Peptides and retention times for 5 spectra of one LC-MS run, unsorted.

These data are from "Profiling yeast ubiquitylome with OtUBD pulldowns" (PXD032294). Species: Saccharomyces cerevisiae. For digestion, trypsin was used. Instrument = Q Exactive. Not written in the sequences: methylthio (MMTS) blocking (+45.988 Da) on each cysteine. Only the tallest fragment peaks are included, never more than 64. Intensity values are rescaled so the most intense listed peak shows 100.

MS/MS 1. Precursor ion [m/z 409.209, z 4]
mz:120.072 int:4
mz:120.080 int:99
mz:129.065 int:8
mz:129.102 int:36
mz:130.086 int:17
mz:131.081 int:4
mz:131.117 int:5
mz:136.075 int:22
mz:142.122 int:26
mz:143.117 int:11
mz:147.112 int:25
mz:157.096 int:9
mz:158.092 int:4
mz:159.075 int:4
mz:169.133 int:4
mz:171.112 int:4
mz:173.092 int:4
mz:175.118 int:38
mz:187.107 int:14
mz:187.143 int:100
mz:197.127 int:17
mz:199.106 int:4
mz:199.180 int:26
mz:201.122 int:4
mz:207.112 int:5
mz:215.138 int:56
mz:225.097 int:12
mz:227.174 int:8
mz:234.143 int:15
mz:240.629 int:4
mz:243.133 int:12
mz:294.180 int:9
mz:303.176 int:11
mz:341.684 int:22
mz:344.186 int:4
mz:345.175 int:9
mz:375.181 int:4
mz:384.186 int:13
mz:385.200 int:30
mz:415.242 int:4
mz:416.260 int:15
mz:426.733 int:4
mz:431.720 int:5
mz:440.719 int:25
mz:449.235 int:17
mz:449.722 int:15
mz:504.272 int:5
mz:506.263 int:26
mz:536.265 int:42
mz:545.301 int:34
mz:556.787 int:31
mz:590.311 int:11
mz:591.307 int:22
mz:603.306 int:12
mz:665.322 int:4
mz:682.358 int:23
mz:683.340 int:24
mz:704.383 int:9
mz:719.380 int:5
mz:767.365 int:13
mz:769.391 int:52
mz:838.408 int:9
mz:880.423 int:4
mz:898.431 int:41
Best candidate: HKVN(deam)GTELAFSSQSK (highly likely)
Peak assignments:
mz:120.072 int:4 n/a
mz:120.080 int:99 imm F
mz:129.065 int:8 n/a
mz:129.102 int:36 y1-H2O
mz:130.086 int:17 y1-NH3
mz:131.081 int:4 n/a
mz:131.117 int:5 n/a
mz:136.075 int:22 n/a
mz:142.122 int:26 n/a
mz:143.117 int:11 n/a
mz:147.112 int:25 y1
mz:157.096 int:9 n/a
mz:158.092 int:4 n/a
mz:159.075 int:4 n/a
mz:169.133 int:4 n/a
mz:171.112 int:4 n/a
mz:173.092 int:4 y3-NH3++
mz:175.118 int:38 n/a
mz:187.107 int:14 n/a
mz:187.143 int:100 n/a
mz:197.127 int:17 n/a
mz:199.106 int:4 n/a
mz:199.180 int:26 n/a
mz:201.122 int:4 n/a
mz:207.112 int:5 n/a
mz:215.138 int:56 n/a
mz:225.097 int:12 n/a
mz:227.174 int:8 n/a
mz:234.143 int:15 y2
mz:240.629 int:4 b4++
mz:243.133 int:12 n/a
mz:294.180 int:9 n/a
mz:303.176 int:11 n/a
mz:341.684 int:22 n/a
mz:344.186 int:4 n/a
mz:345.175 int:9 y3-NH3
mz:375.181 int:4 b7-H2O++
mz:384.186 int:13 b7++
mz:385.200 int:30 n/a
mz:415.242 int:4 n/a
mz:416.260 int:15 n/a
mz:426.733 int:4 n/a
mz:431.720 int:5 b8-H2O++
mz:440.719 int:25 n/a
mz:449.235 int:17 y4
mz:449.722 int:15 n/a
mz:504.272 int:5 n/a
mz:506.263 int:26 n/a
mz:536.265 int:42 y5
mz:545.301 int:34 n/a
mz:556.787 int:31 n/a
mz:590.311 int:11 n/a
mz:591.307 int:22 n/a
mz:603.306 int:12 n/a
mz:665.322 int:4 y6-H2O
mz:682.358 int:23 n/a
mz:683.340 int:24 y6
mz:704.383 int:9 n/a
mz:719.380 int:5 n/a
mz:767.365 int:13 b7
mz:769.391 int:52 n/a
mz:838.408 int:9 n/a
mz:880.423 int:4 n/a
mz:898.431 int:41 n/a
Eluted at 54.5 min

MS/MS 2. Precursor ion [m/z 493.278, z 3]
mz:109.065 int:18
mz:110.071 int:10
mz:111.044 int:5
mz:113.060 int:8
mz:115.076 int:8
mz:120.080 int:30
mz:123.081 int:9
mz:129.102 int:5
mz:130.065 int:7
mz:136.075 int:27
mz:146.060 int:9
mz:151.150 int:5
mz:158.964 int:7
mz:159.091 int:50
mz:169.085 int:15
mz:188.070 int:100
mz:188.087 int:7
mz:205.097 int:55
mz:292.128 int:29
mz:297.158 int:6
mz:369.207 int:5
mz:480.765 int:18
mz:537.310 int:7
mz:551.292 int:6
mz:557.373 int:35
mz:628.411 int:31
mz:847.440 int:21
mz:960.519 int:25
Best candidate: KHGVEPAQLIISW (almost certain)
Peak assignments:
mz:109.065 int:18 n/a
mz:110.071 int:10 imm H
mz:111.044 int:5 n/a
mz:113.060 int:8 n/a
mz:115.076 int:8 n/a
mz:120.080 int:30 n/a
mz:123.081 int:9 n/a
mz:129.102 int:5 n/a
mz:130.065 int:7 n/a
mz:136.075 int:27 n/a
mz:146.060 int:9 n/a
mz:151.150 int:5 n/a
mz:158.964 int:7 n/a
mz:159.091 int:50 imm W
mz:169.085 int:15 n/a
mz:188.070 int:100 n/a
mz:188.087 int:7 n/a
mz:205.097 int:55 y1
mz:292.128 int:29 y2
mz:297.158 int:6 n/a
mz:369.207 int:5 n/a
mz:480.765 int:18 b9++
mz:537.310 int:7 b10++
mz:551.292 int:6 b5
mz:557.373 int:35 n/a
mz:628.411 int:31 n/a
mz:847.440 int:21 b8
mz:960.519 int:25 b9
Eluted at 133.3 min

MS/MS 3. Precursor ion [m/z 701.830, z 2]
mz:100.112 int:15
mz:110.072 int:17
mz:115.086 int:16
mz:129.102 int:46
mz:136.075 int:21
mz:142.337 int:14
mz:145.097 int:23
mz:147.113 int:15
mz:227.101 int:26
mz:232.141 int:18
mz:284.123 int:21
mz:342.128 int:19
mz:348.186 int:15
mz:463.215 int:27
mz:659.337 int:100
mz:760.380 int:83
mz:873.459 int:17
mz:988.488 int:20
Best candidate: MGPEDITPVN(deam)SNK (highly likely) or MGPEDITPVNSN(deam)K (less likely)
Peak assignments, assuming the first:
mz:100.112 int:15 n/a
mz:110.072 int:17 n/a
mz:115.086 int:16 n/a
mz:129.102 int:46 y1-H2O
mz:136.075 int:21 n/a
mz:142.337 int:14 n/a
mz:145.097 int:23 n/a
mz:147.113 int:15 y1
mz:227.101 int:26 internal PE
mz:232.141 int:18 n/a
mz:284.123 int:21 internal GPE
mz:342.128 int:19 internal PED
mz:348.186 int:15 y3
mz:463.215 int:27 y4
mz:659.337 int:100 y6
mz:760.380 int:83 y7
mz:873.459 int:17 y8
mz:988.488 int:20 y9
Eluted at 71.4 min

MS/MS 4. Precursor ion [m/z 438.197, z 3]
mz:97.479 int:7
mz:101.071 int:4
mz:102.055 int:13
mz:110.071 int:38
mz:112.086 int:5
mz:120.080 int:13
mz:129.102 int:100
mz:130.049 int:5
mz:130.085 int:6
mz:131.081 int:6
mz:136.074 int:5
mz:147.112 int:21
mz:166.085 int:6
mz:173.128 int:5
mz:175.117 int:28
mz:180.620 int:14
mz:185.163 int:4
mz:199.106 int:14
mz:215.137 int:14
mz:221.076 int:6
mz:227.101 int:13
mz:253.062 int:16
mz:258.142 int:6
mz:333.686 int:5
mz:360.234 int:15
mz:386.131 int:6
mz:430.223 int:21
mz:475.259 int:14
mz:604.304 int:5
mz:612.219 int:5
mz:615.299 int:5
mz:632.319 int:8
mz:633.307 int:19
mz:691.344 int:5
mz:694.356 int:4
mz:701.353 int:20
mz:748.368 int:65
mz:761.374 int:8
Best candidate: CVHPEPEN(deam)GKR (almost certain)
Peak assignments:
mz:97.479 int:7 n/a
mz:101.071 int:4 n/a
mz:102.055 int:13 imm E
mz:110.071 int:38 imm H
mz:112.086 int:5 imm R-NH3
mz:120.080 int:13 n/a
mz:129.102 int:100 n/a
mz:130.049 int:5 n/a
mz:130.085 int:6 n/a
mz:131.081 int:6 n/a
mz:136.074 int:5 n/a
mz:147.112 int:21 n/a
mz:166.085 int:6 n/a
mz:173.128 int:5 n/a
mz:175.117 int:28 y1
mz:180.620 int:14 y3++
mz:185.163 int:4 n/a
mz:199.106 int:14 n/a
mz:215.137 int:14 n/a
mz:221.076 int:6 a2
mz:227.101 int:13 n/a
mz:253.062 int:16 n/a
mz:258.142 int:6 n/a
mz:333.686 int:5 n/a
mz:360.234 int:15 y3
mz:386.131 int:6 b3
mz:430.223 int:21 n/a
mz:475.259 int:14 y4
mz:604.304 int:5 y5
mz:612.219 int:5 b5
mz:615.299 int:5 n/a
mz:632.319 int:8 n/a
mz:633.307 int:19 n/a
mz:691.344 int:5 n/a
mz:694.356 int:4 n/a
mz:701.353 int:20 y6
mz:748.368 int:65 n/a
mz:761.374 int:8 n/a
Eluted at 29.5 min

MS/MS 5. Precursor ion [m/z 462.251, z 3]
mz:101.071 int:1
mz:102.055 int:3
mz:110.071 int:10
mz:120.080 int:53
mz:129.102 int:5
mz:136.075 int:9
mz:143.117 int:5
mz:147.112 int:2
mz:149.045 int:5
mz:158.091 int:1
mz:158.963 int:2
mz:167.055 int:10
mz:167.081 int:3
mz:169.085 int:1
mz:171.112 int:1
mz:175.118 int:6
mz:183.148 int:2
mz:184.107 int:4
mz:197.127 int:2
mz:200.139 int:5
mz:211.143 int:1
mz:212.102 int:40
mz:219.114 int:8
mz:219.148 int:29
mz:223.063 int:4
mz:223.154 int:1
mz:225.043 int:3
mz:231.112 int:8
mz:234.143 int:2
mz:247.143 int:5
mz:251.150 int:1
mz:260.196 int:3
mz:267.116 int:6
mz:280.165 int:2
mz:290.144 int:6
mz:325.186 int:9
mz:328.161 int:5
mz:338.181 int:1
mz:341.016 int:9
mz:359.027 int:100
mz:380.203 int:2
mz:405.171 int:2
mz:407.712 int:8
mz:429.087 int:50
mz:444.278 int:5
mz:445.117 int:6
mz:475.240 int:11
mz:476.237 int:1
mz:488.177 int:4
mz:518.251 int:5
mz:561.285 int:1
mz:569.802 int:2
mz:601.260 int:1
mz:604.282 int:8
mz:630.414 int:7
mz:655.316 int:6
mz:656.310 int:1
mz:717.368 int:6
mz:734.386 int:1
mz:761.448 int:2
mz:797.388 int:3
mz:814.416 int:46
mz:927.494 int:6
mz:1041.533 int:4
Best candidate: VFPNLPLEHYR (almost certain)
Peak assignments:
mz:101.071 int:1 n/a
mz:102.055 int:3 imm E
mz:110.071 int:10 imm H
mz:120.080 int:53 imm F
mz:129.102 int:5 n/a
mz:136.075 int:9 imm Y
mz:143.117 int:5 n/a
mz:147.112 int:2 n/a
mz:149.045 int:5 n/a
mz:158.091 int:1 y1-NH3
mz:158.963 int:2 n/a
mz:167.055 int:10 n/a
mz:167.081 int:3 n/a
mz:169.085 int:1 n/a
mz:171.112 int:1 n/a
mz:175.118 int:6 y1
mz:183.148 int:2 n/a
mz:184.107 int:4 n/a
mz:197.127 int:2 n/a
mz:200.139 int:5 n/a
mz:211.143 int:1 n/a
mz:212.102 int:40 n/a
mz:219.114 int:8 n/a
mz:219.148 int:29 a2
mz:223.063 int:4 n/a
mz:223.154 int:1 n/a
mz:225.043 int:3 n/a
mz:231.112 int:8 n/a
mz:234.143 int:2 n/a
mz:247.143 int:5 b2
mz:251.150 int:1 n/a
mz:260.196 int:3 n/a
mz:267.116 int:6 n/a
mz:280.165 int:2 n/a
mz:290.144 int:6 n/a
mz:325.186 int:9 internal PNL
mz:328.161 int:5 n/a
mz:338.181 int:1 y2
mz:341.016 int:9 n/a
mz:359.027 int:100 n/a
mz:380.203 int:2 y9+++
mz:405.171 int:2 n/a
mz:407.712 int:8 y6++
mz:429.087 int:50 n/a
mz:444.278 int:5 n/a
mz:445.117 int:6 n/a
mz:475.240 int:11 y3
mz:476.237 int:1 n/a
mz:488.177 int:4 n/a
mz:518.251 int:5 n/a
mz:561.285 int:1 y9-NH3++
mz:569.802 int:2 y9++
mz:601.260 int:1 n/a
mz:604.282 int:8 y4
mz:630.414 int:7 n/a
mz:655.316 int:6 n/a
mz:656.310 int:1 n/a
mz:717.368 int:6 y5
mz:734.386 int:1 n/a
mz:761.448 int:2 n/a
mz:797.388 int:3 y6-NH3
mz:814.416 int:46 y6
mz:927.494 int:6 y7
mz:1041.533 int:4 y8
Eluted at 113.8 min